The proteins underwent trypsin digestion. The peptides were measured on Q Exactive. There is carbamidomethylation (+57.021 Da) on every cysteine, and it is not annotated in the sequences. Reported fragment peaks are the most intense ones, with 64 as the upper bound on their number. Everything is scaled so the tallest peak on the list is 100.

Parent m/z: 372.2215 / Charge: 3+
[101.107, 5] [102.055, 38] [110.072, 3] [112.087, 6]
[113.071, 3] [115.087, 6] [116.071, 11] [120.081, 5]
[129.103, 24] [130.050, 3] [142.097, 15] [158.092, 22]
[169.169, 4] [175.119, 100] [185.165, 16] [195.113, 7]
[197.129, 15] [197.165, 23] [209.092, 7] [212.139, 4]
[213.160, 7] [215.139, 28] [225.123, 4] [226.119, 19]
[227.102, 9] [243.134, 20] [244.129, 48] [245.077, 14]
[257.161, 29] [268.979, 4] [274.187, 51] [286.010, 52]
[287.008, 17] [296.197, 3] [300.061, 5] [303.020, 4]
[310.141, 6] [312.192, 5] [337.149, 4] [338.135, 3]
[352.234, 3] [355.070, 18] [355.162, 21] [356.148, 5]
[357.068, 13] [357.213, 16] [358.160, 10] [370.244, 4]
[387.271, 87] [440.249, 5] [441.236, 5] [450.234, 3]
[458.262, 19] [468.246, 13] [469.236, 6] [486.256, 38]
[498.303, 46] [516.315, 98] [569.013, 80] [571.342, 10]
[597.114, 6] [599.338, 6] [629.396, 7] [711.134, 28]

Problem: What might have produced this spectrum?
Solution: KDELLELVR
Confidence: secure, 99%

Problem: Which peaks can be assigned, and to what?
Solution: a1 (101.107), imm E (102.055), imm R-NH3 (112.087), y1-NH3 (158.092), y1 (175.119), internal-LV-CO (185.165), internal-LV (213.160), internal-EL-CO (215.139), internal-EL-H2O (225.123), b2-H2O (226.119), b2-NH3 (227.102), internal-EL (243.134), b2 (244.129), internal-DE (245.077), y2-NH3 (257.161), y2 (274.187), b3-H2O (355.162), b3-NH3 (356.148), internal-DEL (358.160), y3-NH3 (370.244), y3 (387.271), a4 (458.262), b4-H2O (468.246), b4 (486.256), y4-H2O (498.303), y4 (516.315), a5 (571.342), b5 (599.338), y5 (629.396)

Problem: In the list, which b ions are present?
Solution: b2, b4 and b5.

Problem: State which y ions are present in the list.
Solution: y1, y2, y3, y4 and y5.

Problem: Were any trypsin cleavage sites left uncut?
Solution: The chain stayed uncut after K1, which makes 1.

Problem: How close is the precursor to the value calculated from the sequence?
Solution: The calculated m/z comes out at 372.2204, for an error of +3.0 ppm.